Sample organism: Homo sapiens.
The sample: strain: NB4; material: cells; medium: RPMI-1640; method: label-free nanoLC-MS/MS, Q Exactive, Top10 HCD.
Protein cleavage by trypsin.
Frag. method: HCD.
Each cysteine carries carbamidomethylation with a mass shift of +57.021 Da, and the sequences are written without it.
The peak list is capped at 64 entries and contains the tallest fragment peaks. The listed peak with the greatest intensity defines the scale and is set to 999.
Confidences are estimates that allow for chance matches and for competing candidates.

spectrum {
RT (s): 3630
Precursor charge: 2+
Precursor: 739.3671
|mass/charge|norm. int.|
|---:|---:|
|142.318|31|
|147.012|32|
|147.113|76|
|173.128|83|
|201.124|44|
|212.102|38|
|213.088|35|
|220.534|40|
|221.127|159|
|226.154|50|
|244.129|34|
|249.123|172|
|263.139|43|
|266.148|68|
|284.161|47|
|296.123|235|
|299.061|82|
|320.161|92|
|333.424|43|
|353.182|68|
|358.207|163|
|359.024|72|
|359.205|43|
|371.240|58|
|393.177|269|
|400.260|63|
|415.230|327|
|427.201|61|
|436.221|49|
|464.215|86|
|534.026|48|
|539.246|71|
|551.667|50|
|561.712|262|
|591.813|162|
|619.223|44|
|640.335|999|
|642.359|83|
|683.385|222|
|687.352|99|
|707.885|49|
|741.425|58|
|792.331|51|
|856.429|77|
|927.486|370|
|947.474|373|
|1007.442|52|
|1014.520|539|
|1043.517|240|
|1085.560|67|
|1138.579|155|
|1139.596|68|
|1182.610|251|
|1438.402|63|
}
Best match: [Gln->pyro-Glu]-QSPPASGEVNLGPNK
Confidence: 0.99
Chemical formula: C63H100N18O23 | Mass error: -0.8 ppm | Matched intensity: 56% | Source protein: RILP-like protein 2 (RILPL2, Q969X0) | Observed mass: 1476.720 Da | Residues whose order the peaks leave open: Q1-S2, G7-E8, N10-L11, P13-N14
Annotation:
y1 147.11
y3 358.21
y4 415.23
y6 642.36
y7 741.43
y9 927.49
y10 1014.52
y11 1085.56
y12 1182.61
y12^2+ 591.81
y13^2+ 640.34
b3 296.12
b4 393.18
b5 464.22
y2-17 244.13
a5 436.22
int(PN) 212.10
int(PPA) 266.15
int(SPPA) 353.18
int(PPASGE) 539.25